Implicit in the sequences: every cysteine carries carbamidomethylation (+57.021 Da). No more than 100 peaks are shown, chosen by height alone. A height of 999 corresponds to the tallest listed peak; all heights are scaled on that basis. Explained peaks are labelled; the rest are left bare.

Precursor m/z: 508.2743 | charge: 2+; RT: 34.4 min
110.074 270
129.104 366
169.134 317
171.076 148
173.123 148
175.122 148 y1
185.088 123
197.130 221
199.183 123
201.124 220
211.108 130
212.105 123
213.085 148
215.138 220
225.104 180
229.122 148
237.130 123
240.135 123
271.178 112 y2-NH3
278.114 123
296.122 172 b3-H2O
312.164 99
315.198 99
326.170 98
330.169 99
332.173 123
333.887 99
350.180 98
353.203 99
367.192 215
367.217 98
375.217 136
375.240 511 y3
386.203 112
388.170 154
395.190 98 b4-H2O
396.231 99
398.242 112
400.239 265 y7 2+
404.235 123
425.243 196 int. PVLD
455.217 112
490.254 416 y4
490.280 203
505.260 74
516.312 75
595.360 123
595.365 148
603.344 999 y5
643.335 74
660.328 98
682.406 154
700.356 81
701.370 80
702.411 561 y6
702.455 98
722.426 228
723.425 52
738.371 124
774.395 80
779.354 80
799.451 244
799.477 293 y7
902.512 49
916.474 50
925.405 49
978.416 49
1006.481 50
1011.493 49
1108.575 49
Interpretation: ESPVLDSIR 99%
Modifications: none; Calculated mass: 1014.5346 Da; Bonds covered: 6 of 8; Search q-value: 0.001; Organism: Mus musculus; Measured neutral mass: 1014.534 Da

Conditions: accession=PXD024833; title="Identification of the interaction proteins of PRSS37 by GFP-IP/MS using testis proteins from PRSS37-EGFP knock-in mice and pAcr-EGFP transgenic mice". Species sampled: Mus musculus. Sample conditions: material: testis; genotype: PRSS37-EGFP knock-in heterozygous; extract: anti-GFP immunoprecipitation. Protein digestion was performed with trypsin. Measured on TripleTOF 5600.